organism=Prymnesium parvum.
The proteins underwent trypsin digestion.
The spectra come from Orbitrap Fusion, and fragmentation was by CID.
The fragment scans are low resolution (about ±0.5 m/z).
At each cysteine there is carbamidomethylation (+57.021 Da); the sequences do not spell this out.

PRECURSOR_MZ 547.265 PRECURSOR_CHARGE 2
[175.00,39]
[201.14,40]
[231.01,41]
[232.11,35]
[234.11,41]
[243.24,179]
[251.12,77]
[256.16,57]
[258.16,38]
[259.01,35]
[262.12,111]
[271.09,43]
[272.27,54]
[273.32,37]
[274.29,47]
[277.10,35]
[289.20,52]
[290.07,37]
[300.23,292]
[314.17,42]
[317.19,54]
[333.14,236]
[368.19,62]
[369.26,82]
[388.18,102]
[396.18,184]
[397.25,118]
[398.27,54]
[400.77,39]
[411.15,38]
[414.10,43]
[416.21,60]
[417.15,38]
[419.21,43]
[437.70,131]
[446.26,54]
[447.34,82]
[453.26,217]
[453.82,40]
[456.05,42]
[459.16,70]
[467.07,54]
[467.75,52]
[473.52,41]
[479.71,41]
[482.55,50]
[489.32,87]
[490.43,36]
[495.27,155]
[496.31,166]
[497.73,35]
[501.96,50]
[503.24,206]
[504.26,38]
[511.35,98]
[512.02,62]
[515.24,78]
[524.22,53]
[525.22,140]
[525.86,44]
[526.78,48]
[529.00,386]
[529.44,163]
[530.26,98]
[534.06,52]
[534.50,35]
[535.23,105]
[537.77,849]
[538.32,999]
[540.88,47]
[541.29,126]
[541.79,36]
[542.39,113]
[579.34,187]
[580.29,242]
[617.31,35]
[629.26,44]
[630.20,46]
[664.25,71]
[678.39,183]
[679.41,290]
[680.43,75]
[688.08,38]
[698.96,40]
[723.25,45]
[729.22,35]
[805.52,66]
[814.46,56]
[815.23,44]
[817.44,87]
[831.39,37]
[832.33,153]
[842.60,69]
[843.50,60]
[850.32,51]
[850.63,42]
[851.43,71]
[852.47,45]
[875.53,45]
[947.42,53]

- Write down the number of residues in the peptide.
  The peptide is 10 residues long.

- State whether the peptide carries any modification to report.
  No reportable modification.

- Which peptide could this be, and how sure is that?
  EFEANGLASR (prob. 99%)

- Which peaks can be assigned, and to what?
  175.00,y1
262.12,y2
277.10,b2
333.14,y3
388.18,b3-H2O
446.26,y4
459.16,b4-H2O
503.24,y5
504.26,y5 M+1
538.32,precursor-H2O^2
617.31,y6
630.20,b6-H2O
817.44,y8
832.33,b8
947.42,y9-NH3

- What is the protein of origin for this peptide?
  tRNA (adenine(58)-N(1))-methyltransferase (AB1Y20_008890, A0AB34K3H1), residues 148 to 157.